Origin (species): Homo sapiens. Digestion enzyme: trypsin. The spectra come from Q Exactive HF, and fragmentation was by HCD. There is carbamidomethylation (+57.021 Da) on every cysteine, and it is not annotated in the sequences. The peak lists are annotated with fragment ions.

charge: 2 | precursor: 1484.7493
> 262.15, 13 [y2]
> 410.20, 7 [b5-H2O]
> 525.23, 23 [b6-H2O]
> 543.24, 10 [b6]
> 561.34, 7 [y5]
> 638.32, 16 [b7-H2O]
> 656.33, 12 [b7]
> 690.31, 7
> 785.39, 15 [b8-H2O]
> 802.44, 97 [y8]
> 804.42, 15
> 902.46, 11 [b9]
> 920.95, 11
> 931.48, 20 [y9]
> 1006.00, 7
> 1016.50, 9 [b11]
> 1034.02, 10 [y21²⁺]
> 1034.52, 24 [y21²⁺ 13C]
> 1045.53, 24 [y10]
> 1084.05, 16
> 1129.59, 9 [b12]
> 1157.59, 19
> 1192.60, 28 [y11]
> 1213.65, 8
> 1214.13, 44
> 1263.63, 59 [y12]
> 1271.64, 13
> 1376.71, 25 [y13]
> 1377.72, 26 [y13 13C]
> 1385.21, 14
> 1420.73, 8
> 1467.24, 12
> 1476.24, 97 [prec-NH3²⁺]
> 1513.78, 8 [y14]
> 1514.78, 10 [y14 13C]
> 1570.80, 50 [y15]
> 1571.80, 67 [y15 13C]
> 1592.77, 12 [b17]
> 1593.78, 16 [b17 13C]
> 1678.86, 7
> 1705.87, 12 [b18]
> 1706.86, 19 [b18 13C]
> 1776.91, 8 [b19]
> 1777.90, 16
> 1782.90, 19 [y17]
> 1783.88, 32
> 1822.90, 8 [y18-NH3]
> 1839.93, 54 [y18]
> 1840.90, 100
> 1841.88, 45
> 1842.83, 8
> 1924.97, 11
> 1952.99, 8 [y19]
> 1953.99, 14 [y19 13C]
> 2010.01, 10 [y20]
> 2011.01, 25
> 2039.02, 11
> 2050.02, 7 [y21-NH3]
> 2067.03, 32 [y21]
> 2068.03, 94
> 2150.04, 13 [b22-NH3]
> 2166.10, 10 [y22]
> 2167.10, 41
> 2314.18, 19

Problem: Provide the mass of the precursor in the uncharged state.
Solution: That works out to 2967.484 Da: (m/z − 1.00728) × 2.

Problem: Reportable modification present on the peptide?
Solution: No reportable modification.

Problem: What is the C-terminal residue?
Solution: Arginine, symbol R.

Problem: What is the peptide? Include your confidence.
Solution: EAGGIDLFVGGIGPDGHIAFNEPGSSLVSR (99%)

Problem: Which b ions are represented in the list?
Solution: b6, b7, b9, b11, b12, b17, b18 and b19.

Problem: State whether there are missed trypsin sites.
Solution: Missed cleavages: none.

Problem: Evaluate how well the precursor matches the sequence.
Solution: The m/z should be 1484.7436 in theory, so the error is +3.8 ppm.